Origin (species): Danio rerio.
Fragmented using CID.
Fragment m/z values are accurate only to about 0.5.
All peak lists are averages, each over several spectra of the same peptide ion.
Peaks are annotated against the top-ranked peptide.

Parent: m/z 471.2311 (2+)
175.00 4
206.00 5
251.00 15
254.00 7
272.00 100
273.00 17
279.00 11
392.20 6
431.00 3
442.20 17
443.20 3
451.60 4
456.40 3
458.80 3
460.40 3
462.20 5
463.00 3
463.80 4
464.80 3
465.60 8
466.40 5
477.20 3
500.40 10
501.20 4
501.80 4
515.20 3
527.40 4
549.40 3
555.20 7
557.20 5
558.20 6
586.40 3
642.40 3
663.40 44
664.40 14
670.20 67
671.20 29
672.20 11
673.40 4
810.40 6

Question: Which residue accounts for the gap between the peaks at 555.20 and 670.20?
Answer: The step is 115.00; aspartate (D) has residue mass 115.03 and matches it.

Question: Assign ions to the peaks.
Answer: 175.00 -> y1; 251.00 -> a2; 272.00 -> y2; 279.00 -> b2; 442.20 -> b3; 443.20 -> b3 iso1; 462.20 -> precursor-H2O++; 500.40 -> y4; 501.20 -> y4 iso1; 555.20 -> b4; 663.40 -> y5; 664.40 -> y5 iso1; 670.20 -> b5; 671.20 -> b5 iso1; 810.40 -> y6

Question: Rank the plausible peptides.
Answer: MFYIDPR
Probability: 99%

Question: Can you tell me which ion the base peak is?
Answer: The signal at m/z 272.00 corresponds to y2, namely the last 2 residues (PR), charge 1+.

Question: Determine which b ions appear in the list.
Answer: b2, b3, b4 and b5.